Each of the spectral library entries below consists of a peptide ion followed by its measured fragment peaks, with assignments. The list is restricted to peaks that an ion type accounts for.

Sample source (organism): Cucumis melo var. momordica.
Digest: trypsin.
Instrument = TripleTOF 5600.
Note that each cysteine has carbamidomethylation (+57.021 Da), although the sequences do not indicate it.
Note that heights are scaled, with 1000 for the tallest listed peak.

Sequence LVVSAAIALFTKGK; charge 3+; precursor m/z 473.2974
* 120.082=105 <imm F>
* 185.165=1000 <a2>
* 213.162=289 <b2>
* 329.181=149 <internal VSAA>
* 541.337=189 <b6>
* 580.346=149 <y5>
* 603.373=221 <y12^2>
* 693.432=376 <y6>
* 746.444=42 <y7-H2O>
* 764.472=662 <y7>
* 877.565=447 <y8>
* 948.580=323 <y9>
* 1019.647=160 <y10>
* 1106.660=205 <y11>
Estimated probability: 0.99

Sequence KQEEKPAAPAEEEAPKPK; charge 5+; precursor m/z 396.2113
* 101.107=41 <a1>
* 102.054=336 <imm E>
* 129.103=300 <y1-H2O>
* 141.102=198 <internal PA-CO>
* 147.113=57 <y1>
* 169.096=218 <internal PA>
* 173.091=165 <internal AE-CO>
* 201.086=188 <internal AE>
* 226.155=506 <y2-H2O>
* 231.097=80 <internal EE-CO>
* 240.135=147 <b2-NH3>
* 241.083=184 <internal EE-H2O>
* 244.165=630 <y2>
* 259.093=97 <internal EE>
* 297.192=86 <internal KPA>
* 330.127=51 <internal AEE>
* 372.258=99 <y3>
* 386.204=69 <b3>
* 427.181=62 <internal PAEE>
* 469.311=767 <y4>
* 515.244=137 <b4>
* 540.349=330 <y5>
* 626.319=107 <b5-NH3>
* 643.348=77 <b5>
* 669.388=321 <y6>
* 740.397=94 <b6>
* 780.427=53 <y7-H2O>
* 798.433=315 <y7>
* 811.426=182 <b7>
* 854.471=110 <a8>
* 865.434=137 <b8-NH3>
* 882.467=1000 <b8>
* 909.461=307 <y8-H2O>
* 927.481=49 <y8>
* 979.513=62 <b9>
* 998.514=78 <y9>
* 1095.575=107 <y10>
Estimated probability: 0.99

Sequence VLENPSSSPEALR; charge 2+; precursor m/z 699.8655
* 185.165=235 <a2>
* 212.104=20 <internal NP>
* 213.160=195 <b2>
* 342.201=76 <b3>
* 456.244=115 <b4>
* 472.247=139 <y9^2>
* 529.268=40 <y10^2>
* 585.334=235 <y5>
* 593.792=45 <y11^2>
* 650.337=23 <y12^2>
* 672.371=85 <y6>
* 691.343=67 <precursor-NH3^2>
* 759.398=80 <y7>
* 828.428=20 <y8-H2O>
* 846.430=134 <y8>
* 925.480=23 <y9-H2O>
* 943.481=1000 <y9>
* 1040.495=47 <b10>
* 1057.530=292 <y10>
* 1168.583=23 <y11-H2O>
* 1169.550=32 <y11-NH3>
* 1186.567=203 <y11>
Estimated probability: 0.99